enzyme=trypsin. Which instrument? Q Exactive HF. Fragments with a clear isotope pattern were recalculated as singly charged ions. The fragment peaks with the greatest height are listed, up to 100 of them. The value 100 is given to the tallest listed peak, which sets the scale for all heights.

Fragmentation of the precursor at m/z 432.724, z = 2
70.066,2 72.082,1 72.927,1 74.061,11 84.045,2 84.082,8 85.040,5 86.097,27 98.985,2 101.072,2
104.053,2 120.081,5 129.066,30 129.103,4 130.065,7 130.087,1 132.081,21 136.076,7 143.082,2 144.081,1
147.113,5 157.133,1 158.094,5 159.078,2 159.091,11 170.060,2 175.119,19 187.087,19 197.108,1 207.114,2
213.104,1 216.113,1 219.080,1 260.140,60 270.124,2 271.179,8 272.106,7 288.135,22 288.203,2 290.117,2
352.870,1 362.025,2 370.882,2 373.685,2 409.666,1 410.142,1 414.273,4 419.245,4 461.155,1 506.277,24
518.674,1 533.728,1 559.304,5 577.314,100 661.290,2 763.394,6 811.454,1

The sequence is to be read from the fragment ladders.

Precursor m/z 432.724 at 2+ works out to 863.433 Da neutral mass.

y series, C-terminal end first, starting from the mass of water plus a proton (19.018):
y1 175.119: +156.101 = R
y2 288.203: +113.084 = L/I
y3 419.245: +131.042 = M
y4 506.277: +87.032 = S
y5 577.314: +71.037 = A
y6 763.394: +186.080 = W
From the last y ion to the intact peptide (MH+): 101.05 = T

The matched peptide is TWASMLR, calculated mass 863.432 Da. The steps do not tell L from I, so the letters chosen there are not shown by the ladders.

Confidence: 99%
Interpreted peaks: a1 74.061; imm L/I 86.097; imm M 104.053; y1-NH3 158.094; int. AS 159.078; imm W 159.091; y1 175.119; int. SM 219.080; a2 260.140; b2-H2O 270.124; y2-NH3 271.179; int. ASM-H2O 272.106; b2 288.135; y2 288.203; int. ASM 290.117; y6-NH3++ 373.685; y3 419.245; y4 506.277; y5-H2O 559.304; y5 577.314; y6 763.394